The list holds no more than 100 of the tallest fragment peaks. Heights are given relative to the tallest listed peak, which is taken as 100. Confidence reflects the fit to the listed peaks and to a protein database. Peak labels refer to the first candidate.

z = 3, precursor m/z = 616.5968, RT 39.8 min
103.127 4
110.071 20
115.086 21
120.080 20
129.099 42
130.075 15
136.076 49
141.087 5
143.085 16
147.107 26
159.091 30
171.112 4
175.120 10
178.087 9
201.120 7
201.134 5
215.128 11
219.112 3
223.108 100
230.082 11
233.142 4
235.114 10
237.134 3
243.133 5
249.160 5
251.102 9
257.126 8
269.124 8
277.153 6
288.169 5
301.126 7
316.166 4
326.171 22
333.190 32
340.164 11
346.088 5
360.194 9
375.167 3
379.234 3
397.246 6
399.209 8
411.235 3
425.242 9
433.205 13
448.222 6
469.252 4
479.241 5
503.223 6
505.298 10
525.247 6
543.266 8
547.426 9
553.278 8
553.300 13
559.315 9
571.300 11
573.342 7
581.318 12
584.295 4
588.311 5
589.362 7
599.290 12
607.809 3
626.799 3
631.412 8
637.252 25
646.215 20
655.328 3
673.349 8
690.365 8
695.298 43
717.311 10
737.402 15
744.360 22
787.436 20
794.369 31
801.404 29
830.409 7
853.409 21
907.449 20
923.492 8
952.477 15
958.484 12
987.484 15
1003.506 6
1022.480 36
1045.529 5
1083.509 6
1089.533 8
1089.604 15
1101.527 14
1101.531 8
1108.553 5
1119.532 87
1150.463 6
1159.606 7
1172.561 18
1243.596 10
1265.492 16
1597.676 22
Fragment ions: 223.108 [a2]; 136.076 [Y immonium]; 333.190 [y2]; 159.091 [W immonium]; 1597.676 [y12]; 853.409 [y6]; 110.071 [H immonium]; 952.477 [y7]; 251.102 [b2]; 1089.533 [y8]; 448.222 [y3]; 346.088 [int DDD]; 316.166 [y2-17]; 626.799 [y9^2]
Best candidate: SYDDDYHVYEIDWK - good, 90%
Modifications: none; Molecular formula: C85H110N18O29; Calculated monoisotopic mass: 1846.7686 Da; Error: -0.0 ppm; Explained intensity: 24%; Peptide ends: one end was not made by the enzyme

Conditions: Proteins were digested with trypsin.